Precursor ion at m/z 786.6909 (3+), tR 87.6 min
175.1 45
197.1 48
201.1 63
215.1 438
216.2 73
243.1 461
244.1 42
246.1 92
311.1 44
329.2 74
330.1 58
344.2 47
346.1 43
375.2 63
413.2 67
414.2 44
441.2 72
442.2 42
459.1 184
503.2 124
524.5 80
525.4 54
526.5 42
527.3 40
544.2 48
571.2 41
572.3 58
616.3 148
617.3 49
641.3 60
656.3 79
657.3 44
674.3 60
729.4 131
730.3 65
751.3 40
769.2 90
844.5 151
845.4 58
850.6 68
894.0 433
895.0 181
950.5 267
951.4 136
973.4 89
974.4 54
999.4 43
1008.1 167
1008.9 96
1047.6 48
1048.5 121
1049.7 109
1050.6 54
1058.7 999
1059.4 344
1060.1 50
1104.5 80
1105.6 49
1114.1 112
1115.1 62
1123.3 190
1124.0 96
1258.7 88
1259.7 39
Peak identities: y1 +R = 175.1, y2 +A = 246.1, y3 +E = 375.2, y4 +Q = 503.2, y5 +L = 616.3, y6 +I = 729.4, y7 +D = 844.5, y8 +E = 973.4, y9 +M = 1104.5, y15^2 = 894.0, y16^2 +I = 950.5, y17^2 +D = 1008.1, y18^2 +T = 1058.7, y19^2 +E = 1123.3, b2 +LE = 243.1, b3 +T = 344.2, b4 +D = 459.1, b5 +I = 572.3, y19-18^2 = 1114.1, b6-18 = 641.3, b7-18 = 769.2, a2 = 215.1, y5 iso1 = 617.3, y6 iso1 = 730.3, y7 iso1 = 845.4, y8 iso1 = 974.4, y9 iso1 = 1105.6
Proposed peptides:
#1 LETDISQMQGEMEDILQEAR plus a sodium ion in place of a proton (+21.982 Da), site not determined (high)
Source protein: Myosin-2 (MYH2, Q9UKX2)
Observed mass: 2357.051 Da

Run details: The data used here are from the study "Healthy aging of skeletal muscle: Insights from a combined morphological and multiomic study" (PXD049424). The origin of the sample is Homo sapiens. Sample details: material: skeletal muscle biopsy; clinical group: healthy (no neuromuscular disorder); extract: whole tissue protein lysate, tryptic digest. The proteins underwent trypsin digestion. Fragmentation by HCD; spectra measured on Orbitrap Fusion Lumos. Fragment masses are of low resolution, good to about 0.5 m/z.